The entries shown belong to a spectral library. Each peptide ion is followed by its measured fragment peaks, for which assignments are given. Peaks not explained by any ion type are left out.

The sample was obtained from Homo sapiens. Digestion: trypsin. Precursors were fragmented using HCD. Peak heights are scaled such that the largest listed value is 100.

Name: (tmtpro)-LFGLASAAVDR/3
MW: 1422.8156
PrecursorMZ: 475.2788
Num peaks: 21
120.08 30 F immonium
159.08 12 int. AS
175.12 45 y1
212.10 12 int. ASA-H2O
230.11 16 int. ASA
273.12 9 y2-NH3
305.22 9 whole tag
389.21 13 y3
390.30 8 a1
418.30 37 b1
443.23 7 y4-NH3
460.25 33 y4
531.29 30 y5
565.37 17 b2
600.32 8 y6-H2O
618.32 38 y6
622.39 100 b3
671.35 10 y7-H2O
689.36 29 y7
707.48 18 a4
735.47 42 b4
Probability: 0.99

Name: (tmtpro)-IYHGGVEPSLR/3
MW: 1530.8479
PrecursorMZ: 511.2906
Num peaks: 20
110.07 100 H immonium
136.08 16 Y immonium
158.09 6 y1-NH3
175.12 15 y1
195.09 4 int. HG
305.21 7 whole tag
359.71 6 b3 2+
388.22 9 b4 2+
390.30 7 a1
416.74 7 b5 2+
417.24 7 b5 2+ iso1
418.30 33 b1
455.26 6 y4-NH3
472.29 23 y4
530.79 4 b7 2+
581.36 36 b2
601.33 7 y5
757.42 9 y7
814.44 38 y8
951.50 6 y9
Probability: 0.99

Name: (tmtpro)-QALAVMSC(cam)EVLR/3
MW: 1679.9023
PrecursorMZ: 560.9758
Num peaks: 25
112.09 7 R-NH3 immonium
158.09 11 y1-NH3
175.12 41 y1
248.07 6 int. SC(cam)
288.20 5 y2
290.08 6 int. C(cam)E
305.22 29 whole tag
377.11 9 int. SC(cam)E
387.27 13 y3
433.27 57 b1
476.18 6 int. SC(cam)EV
476.32 8 a2
504.31 100 b2
516.31 10 y4
589.40 9 a3
617.39 62 b3
660.43 6 a4
676.34 20 y5
688.43 79 b4
763.37 67 y6
787.50 21 b5
876.41 6 y7-H2O
894.41 60 y7
993.48 18 y8
1064.52 16 y9
Probability: 0.99